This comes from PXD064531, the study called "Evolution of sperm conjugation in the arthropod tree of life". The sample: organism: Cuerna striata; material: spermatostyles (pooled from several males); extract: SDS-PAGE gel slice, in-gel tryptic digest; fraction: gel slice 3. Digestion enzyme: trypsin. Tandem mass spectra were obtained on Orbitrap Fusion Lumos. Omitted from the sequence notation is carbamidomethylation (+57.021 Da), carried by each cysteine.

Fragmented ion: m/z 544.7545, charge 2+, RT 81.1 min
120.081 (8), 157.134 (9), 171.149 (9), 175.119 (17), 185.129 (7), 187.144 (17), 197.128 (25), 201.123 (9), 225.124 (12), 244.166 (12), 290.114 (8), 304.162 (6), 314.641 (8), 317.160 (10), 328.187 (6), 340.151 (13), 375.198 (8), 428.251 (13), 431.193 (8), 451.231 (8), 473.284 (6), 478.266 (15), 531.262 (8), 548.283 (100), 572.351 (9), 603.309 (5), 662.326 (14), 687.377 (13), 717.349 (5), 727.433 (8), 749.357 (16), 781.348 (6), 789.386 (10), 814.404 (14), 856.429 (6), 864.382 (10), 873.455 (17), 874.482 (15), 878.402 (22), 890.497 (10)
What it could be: {"[Gln->pyro-Glu]-QIDSNPFER": "99%"}
Modifications: cyclisation to pyroglutamate on the N-terminus; Molecular formula: C47H69N13O17; Mass error: +0.9 ppm; Intensity explained: 46%; Backbone bonds with an ion: 7 of 8; Protein: Uncharacterized protein (g.33576, A0A1B6GL70); Residues whose order the peaks leave open: Q1-I2
Fragment matches: 120.081: Imm-F | 175.119: y1 | 197.128: a2 | 225.124: b2 | 304.162: y2 | 340.151: b3 | 451.231: y3 | 531.262: y4-NH3 | 548.283: y4 | 662.326: y5 | 749.357: y6 | 864.382: y7